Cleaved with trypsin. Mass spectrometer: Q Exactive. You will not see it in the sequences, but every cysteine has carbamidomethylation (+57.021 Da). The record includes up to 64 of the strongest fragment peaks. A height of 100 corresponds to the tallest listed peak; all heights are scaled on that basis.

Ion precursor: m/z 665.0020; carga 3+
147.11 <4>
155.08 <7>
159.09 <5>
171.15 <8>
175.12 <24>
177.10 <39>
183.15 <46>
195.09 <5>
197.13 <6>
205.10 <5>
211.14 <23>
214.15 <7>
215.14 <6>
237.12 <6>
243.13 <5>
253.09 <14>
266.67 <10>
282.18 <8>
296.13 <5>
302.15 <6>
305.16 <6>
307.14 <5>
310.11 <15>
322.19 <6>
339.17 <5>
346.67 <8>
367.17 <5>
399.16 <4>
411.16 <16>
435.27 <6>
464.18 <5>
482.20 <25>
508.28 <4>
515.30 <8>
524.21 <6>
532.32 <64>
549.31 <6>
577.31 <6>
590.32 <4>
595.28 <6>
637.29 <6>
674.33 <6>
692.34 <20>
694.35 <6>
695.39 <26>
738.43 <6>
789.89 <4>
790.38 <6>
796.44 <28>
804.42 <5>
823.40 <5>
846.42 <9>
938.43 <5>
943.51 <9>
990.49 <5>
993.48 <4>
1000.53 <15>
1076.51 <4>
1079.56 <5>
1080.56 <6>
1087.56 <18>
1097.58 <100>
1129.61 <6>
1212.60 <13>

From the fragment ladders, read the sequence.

Precursor m/z 665.0020 at 3+ works out to 1991.984 Da neutral mass.

y fragments, read from the C-terminus, starting with one water and one proton (19.018):
y1 175.12: +156.10 = R
y2 322.19: +147.07 = F
y3 435.27: +113.08 = L/I
y4 532.32: +97.05 = P
y5 695.39: +163.07 = Y
y6 796.44: +101.05 = T
y7 943.51: +147.07 = F
y8 1000.53: +57.02 = G
y9 1097.58: +97.05 = P
y10 1212.60: +115.02 = D
Spacing between the final y ion and MH+: 780.39 = residues left unassigned

With a proton (1.007) as the starting point, the b ladder from the N-terminus reads:
b2 205.10: +204.09 = a gap that fits F + G (order open)
b3 302.15: +97.05 = P
b(n) 993.48: +691.33 = residues left unassigned

Joining the ladders at b 302.15 and y 1212.60: 479.25 = residues left unassigned

Combined: {204.09}P{479.25}DPGFTYPLFR. These steps give only the mass of each gap. I and L are not distinguished.

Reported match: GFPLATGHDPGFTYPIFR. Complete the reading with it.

- GF: calculated 204.090, observed 204.09
- LATGH: calculated 479.249, observed 479.25
Peptide mass: 1991.989 Da (calculated).

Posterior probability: 99%
Matched peaks: {"internal PG": 155.08, "y1": 175.12, "a2": 177.10, "internal PL-CO": 183.15, "internal GH": 195.09, "b2": 205.10, "internal PL": 211.14, "internal HD": 253.09, "y4++": 266.67, "internal PLA": 282.18, "internal TGH": 296.13, "b3": 302.15, "y2-NH3": 305.16, "internal GHD": 310.11, "y2": 322.19, "internal ATGH": 367.17, "internal TGHD": 411.16, "y3": 435.27, "y4-NH3": 515.30, "y4": 532.32, "internal PLATGH": 577.31, "y5": 695.39, "y14++": 789.89, "y14++ isotope": 790.38, "y6": 796.44, "y7": 943.51, "b10": 993.48, "y8": 1000.53, "y9-H2O": 1079.56, "y9-H2O isotope": 1080.56, "y9": 1097.58, "y10": 1212.60}